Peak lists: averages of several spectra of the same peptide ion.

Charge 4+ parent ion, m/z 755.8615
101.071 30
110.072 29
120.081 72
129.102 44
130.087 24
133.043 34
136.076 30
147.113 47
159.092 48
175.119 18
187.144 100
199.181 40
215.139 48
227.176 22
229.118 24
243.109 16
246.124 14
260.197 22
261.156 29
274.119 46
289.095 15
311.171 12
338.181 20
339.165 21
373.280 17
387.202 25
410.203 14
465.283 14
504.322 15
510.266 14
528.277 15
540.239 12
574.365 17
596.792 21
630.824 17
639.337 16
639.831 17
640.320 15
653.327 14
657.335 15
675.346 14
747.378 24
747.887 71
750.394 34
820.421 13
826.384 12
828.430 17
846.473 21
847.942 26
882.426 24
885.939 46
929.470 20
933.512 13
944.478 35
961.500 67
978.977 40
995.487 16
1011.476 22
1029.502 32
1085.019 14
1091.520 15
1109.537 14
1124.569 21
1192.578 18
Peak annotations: {"147.113": "y1 +K", "261.156": "y2 +N", "820.421": "y7", "933.512": "y8 +L", "828.430": "y14 2+", "885.939": "y15 2+ +D", "978.977": "y16 2+ +W", "1029.502": "y17 2+ +T", "243.109": "b2 +QN", "528.277": "b5 +LAT", "675.346": "b6 +F", "129.102": "y1-H2O", "130.087": "y1-NH3", "1085.019": "y18-NH3 2+", "338.181": "b3-H2O", "339.165": "b3-NH3", "410.203": "b4-NH3", "510.266": "b5-H2O", "657.335": "b6-H2O", "101.071": "a1", "110.072": "immonium H", "120.081": "immonium F", "133.043": "immonium C(cam)", "159.092": "immonium W"}
Sequences that fit:
1. QNLATFC[+57.0215]QTWDDENVHKLMDLSINK (confidence 99%)
PTMs: carbamidomethylation on C7 | Theoretical neutral mass: 3019.4168 Da | Explained intensity: 39% | Bonds covered: 11 of 24 | Residues the ladder does not order: Q1-N2, L3-T5, C7-Q8, D12-K17, M19-I23

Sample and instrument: Source organism: Escherichia coli. The fragments were produced by HCD.